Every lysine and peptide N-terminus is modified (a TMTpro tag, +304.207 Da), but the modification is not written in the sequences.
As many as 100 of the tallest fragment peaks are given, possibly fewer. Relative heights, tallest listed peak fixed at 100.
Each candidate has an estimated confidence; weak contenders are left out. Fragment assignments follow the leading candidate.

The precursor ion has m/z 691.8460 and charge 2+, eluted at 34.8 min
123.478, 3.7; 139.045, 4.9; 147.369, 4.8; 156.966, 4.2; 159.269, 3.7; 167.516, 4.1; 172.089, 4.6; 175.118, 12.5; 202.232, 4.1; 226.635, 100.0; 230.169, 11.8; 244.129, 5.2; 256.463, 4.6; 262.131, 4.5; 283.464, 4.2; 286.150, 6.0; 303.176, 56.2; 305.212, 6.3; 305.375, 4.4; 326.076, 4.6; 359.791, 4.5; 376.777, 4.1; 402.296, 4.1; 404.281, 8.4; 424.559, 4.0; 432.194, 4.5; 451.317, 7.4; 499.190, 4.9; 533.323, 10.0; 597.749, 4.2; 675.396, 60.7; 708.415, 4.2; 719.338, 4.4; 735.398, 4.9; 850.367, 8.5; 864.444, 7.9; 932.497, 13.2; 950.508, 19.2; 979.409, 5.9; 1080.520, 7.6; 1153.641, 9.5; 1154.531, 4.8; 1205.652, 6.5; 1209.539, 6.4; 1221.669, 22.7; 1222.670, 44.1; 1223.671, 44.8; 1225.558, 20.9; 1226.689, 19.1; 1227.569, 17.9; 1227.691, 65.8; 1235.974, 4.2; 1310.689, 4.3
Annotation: y1 +R (175.12) | y2 +Q (303.18) | y7 (850.37) | y8 +E (979.41) | b1 +V (404.28) | b2 +E (533.32) | b4 +MA (735.40) | b5 +E (864.44) | b7 +TD (1080.52) | y2-NH3 (286.15) | tag ion (305.21)
ID: VEMAETDQR
Probability: 99%
Mods: only the fixed ones
Monoisotopic mass: 1381.6832 Da
Intensity explained: 19%
Source protein: Ubiquitin carboxyl-terminal hydrolase 47 (Usp47, A0A1L1SV73)
Position in protein: 463-471
Species: Mus musculus
Neutral mass: 1381.677 Da
Order not fixed by the main ion series: M3-A4, T6-D7

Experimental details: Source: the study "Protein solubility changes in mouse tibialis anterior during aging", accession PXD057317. The sample was obtained from Mus musculus. Peptides were generated by digestion with trypsin. Fragmentation by HCD; spectra measured on Orbitrap Exploris 480.